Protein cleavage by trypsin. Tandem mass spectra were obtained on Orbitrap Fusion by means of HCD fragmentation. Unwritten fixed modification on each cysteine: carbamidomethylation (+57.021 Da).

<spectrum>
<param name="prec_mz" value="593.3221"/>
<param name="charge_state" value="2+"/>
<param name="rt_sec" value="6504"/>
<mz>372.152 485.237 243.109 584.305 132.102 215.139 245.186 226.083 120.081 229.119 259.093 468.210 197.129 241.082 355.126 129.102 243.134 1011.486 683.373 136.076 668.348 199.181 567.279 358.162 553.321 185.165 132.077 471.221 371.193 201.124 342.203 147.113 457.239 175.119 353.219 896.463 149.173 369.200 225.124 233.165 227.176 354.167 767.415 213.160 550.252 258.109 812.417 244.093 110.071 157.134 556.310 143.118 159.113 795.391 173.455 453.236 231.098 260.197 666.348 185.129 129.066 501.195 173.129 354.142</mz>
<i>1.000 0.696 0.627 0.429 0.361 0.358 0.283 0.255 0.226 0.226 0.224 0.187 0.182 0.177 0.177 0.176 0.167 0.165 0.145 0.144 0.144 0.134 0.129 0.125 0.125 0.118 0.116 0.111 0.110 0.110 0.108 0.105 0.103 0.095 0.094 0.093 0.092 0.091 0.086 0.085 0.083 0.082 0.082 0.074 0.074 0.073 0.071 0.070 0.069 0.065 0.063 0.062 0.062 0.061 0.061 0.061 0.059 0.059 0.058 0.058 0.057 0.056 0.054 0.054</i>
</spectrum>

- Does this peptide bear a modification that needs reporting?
  No, there is none to report.

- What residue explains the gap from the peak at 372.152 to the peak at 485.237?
  The distance between the peaks is 113.085, which fits the residue mass of leucine or isoleucine (L/I), 113.084.

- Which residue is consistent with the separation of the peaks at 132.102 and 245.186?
  Peak-to-peak difference 113.084; matches leucine or isoleucine (L/I), residue mass 113.084.

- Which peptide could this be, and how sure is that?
  NQEIVVEELI (very strong, 99%)

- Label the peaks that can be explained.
  - y1, 132.102
- y2, 245.186
- b2, 243.109
- b3, 372.152
- b4, 485.237
- b5, 584.305
- b6, 683.373
- b7, 812.417
- y2-H2O, 227.176
- b2-NH3, 226.083
- b3-H2O, 354.142
- b3-NH3, 355.126
- b4-NH3, 468.210
- b5-NH3, 567.279
- b6-NH3, 666.348
- b7-NH3, 795.391
- a4, 457.239
- a5, 556.310
- int. IV-CO, 185.165
- int. VE-CO, 201.124
- int. IV, 213.160
- int. EI-CO, 215.139
- int. EI-H2O, 225.124
- int. VE, 229.119
- int. EE-CO, 231.098
- int. EE-H2O, 241.082
- int. EI, 243.134
- int. QE, 258.109
- int. EE, 259.093
- int. EIV, 342.203
- int. VEE, 358.162
- int. QEI, 371.193

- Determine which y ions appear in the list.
  y1 and y2.

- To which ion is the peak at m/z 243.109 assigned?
  m/z 243.109 represents b2, namely the first 2 residues (NQ), charge 1+.

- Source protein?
  Probable septum site-determining protein MinC (minC, Q8RGV2), residues 207 to 216.

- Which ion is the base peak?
  That's b3 at m/z 372.152, in other words the first 3 residues (NQE), charge 1+.